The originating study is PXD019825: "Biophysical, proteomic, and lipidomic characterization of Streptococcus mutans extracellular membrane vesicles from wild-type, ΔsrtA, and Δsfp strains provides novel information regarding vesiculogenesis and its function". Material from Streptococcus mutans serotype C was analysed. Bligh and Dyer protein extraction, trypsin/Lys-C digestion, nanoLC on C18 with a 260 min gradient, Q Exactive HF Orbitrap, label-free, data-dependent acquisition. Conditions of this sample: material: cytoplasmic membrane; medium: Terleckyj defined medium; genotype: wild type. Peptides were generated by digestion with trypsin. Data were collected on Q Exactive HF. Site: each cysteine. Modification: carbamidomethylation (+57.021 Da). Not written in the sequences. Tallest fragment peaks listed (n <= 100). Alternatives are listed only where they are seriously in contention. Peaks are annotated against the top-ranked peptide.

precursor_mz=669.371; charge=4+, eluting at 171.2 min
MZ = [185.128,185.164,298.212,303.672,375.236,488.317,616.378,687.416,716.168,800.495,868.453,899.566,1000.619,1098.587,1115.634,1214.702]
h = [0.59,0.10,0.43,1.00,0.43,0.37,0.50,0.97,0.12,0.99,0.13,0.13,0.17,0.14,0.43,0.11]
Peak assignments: b2 at 185.128, b3 at 298.212, y3 at 375.236, y4 at 488.317, y5 at 616.378, y6 at 687.416, y7 at 800.495, b9 at 868.453, y8 at 899.566, y9 at 1000.619, y10 at 1115.634, y11 at 1214.702
Putative peptide: AIIVADPGMLQFGFVDTVLAQLSLR - 99%
Modified residues: none; Matched intensity: 80%; Organism: Streptococcus mutans